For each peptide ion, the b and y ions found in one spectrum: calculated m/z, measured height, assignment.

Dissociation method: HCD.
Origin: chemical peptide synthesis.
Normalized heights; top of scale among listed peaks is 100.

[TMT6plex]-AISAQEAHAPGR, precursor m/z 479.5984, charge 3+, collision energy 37
175.119: 24 "y1"
232.140: 4 "y2"
269.148: 45 "y5(2+)"
301.207: 19 "b1"
304.667: 10 "y6(2+)"
329.193: 91 "y3"
369.188: 2 "y7(2+)"
400.230: 100 "y4"
414.291: 32 "b2"
501.323: 64 "b3"
512.252: 2 "y10(2+)"
519.282: 8 "b8(2+)"
537.289: 69 "y5"
554.801: 2 "b9(2+)"
572.361: 68 "b4"
608.326: 37 "y6"
700.419: 53 "b5"
737.369: 24 "y7"
829.462: 45 "b6"
865.427: 6 "y8"
900.499: 34 "b7"
936.465: 2 "y9"
1023.497: 5 "y10"

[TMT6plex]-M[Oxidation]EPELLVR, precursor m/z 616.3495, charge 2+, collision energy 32
175.119: 100 "y1"
274.187: 6 "y2"
377.206: 12 "b1"
387.271: 5 "y3"
500.355: 52 "y4"
506.248: 27 "b2"
629.398: 2 "y5"
726.451: 78 "y6"
732.344: 28 "b4"
845.428: 25 "b5"
855.493: 26 "y7"
958.512: 24 "b6"
1057.580: 13 "b7"

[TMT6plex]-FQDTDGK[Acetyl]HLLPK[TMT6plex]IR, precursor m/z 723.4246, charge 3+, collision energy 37
175.119: 39 "y1"
288.203: 7 "y2"
371.760: 11 "y4(2+)"
377.239: 21 "b1"
428.303: 9 "y5(2+)"
484.845: 5 "y6(2+)"
505.297: 13 "b2"
553.374: 33 "y7(2+)"
600.796: 51 "b8(2+)"
620.324: 51 "b3"
638.427: 5 "y8(2+)"
657.338: 18 "b9(2+)"
666.938: 54 "y9(2+)"
713.880: 9 "b10(2+)"
721.372: 5 "b4"
724.451: 5 "y10(2+)"
742.514: 100 "y4"
774.975: 18 "y11(2+)"
836.399: 50 "b5"
855.598: 51 "y5"
893.420: 13 "b6"
968.682: 40 "y6"
997.577: 23 "b13(2+)"
1063.526: 54 "b7"
1105.741: 19 "y7"
1200.585: 8 "b8"
1332.868: 6 "y9"

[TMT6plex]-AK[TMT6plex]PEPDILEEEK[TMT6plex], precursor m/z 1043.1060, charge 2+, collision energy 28
301.207: 11 "b1"
376.276: 43 "y1"
505.318: 26 "y2"
634.361: 23 "y3"
658.465: 100 "b2"
726.429: 6 "b9(2+)"
763.404: 11 "y4"
790.950: 6 "b10(2+)"
855.472: 3 "b11(2+)"
876.488: 11 "y5"
884.561: 34 "b4"
893.006: 37 "y11(2+)"
989.572: 49 "y6"
1096.640: 37 "b6"
1201.651: 31 "y8"
1209.724: 6 "b7"
1322.808: 6 "b8"
1427.747: 51 "y10"
1451.851: 9 "b9"
1580.894: 6 "b10"
1709.936: 9 "b11"